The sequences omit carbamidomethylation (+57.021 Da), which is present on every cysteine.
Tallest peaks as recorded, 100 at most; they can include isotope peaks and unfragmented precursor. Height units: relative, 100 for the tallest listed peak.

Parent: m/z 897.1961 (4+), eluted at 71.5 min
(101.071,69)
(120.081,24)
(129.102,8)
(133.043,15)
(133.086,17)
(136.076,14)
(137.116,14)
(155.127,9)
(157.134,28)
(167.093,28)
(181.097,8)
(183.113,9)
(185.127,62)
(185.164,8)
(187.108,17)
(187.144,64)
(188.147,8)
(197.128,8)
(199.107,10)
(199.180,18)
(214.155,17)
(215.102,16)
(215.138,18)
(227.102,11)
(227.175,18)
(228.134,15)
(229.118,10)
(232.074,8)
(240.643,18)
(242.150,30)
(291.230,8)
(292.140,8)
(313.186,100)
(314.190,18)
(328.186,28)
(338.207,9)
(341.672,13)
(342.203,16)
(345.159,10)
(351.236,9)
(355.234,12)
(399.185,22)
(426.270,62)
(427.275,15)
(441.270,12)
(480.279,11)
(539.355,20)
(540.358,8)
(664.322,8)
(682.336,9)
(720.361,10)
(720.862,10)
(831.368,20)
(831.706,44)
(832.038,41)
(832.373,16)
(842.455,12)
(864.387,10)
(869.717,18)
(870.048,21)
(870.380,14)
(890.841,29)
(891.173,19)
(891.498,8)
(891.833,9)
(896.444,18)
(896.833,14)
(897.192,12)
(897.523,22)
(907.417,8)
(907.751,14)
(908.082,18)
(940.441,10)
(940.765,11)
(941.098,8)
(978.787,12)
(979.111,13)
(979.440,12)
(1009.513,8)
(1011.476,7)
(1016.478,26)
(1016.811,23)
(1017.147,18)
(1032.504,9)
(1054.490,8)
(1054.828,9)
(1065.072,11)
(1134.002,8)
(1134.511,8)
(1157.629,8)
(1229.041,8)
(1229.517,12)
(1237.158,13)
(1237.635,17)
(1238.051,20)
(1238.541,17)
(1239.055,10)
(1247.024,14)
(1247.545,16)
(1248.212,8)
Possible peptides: {"ALQLILDVLNPETSEDENDR(+10.01)VVVTDDSDER(+10.01)R(+10.01)": "firm"}
Intensity explained: 52%
Backbone bonds with an ion: 16 of 30
From protein: Myb-binding protein 1A (MYBBP1A, Q9BQG0)
Taxon: Homo sapiens
Observed mass: 3584.755 Da
Labelled peaks: Imm-Q (101.071), a(2) (157.134), b(2) (185.127), y(4)+++ (199.107), y(3)++ (240.643), b(3) (313.186), b(3) isotope (314.190), int LDV (328.186), y(5)++ (341.672), int ILD (342.203), y(2) (351.236), int LQL (355.234), y(6)++ (399.185), b(4) (426.270), b(4) isotope (427.275), int ILDV (441.270), y(3) (480.279), b(5) (539.355), b(5) isotope (540.358), y(5)-H2O (664.322), y(5) (682.336), y(21)+++ (831.706), y(21)+++ isotope (832.038), y(21)+++ 2nd isotope (832.373), y(22)+++ (869.717), y(22)+++ isotope (870.048), y(22)+++ 2nd isotope (870.380), parent++++ (897.192), y(23)+++ (907.417), y(23)+++ isotope (907.751), y(23)+++ 2nd isotope (908.082), y(24)+++ (940.441), y(25)+++ (978.787), y(26)+++ (1016.478), y(26)+++ isotope (1016.811), y(26)+++ 2nd isotope (1017.147), y(19)++ (1134.002), y(19)++ isotope (1134.511), b(22)++ (1237.635), y(21)-H2O++ (1238.051)

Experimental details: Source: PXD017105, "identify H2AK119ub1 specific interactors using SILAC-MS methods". Origin (species): Homo sapiens. Recorded for this sample: strain: HEK293T; material: nuclear extract pull-down; extract: mononucleosome pull-down, in-gel digest; bait: H2AK119ub1 mononucleosome and unmodified H2A mononucleosome mixed. Digestion was done with trypsin. Note that the data were acquired on Q Exactive with HCD fragmentation.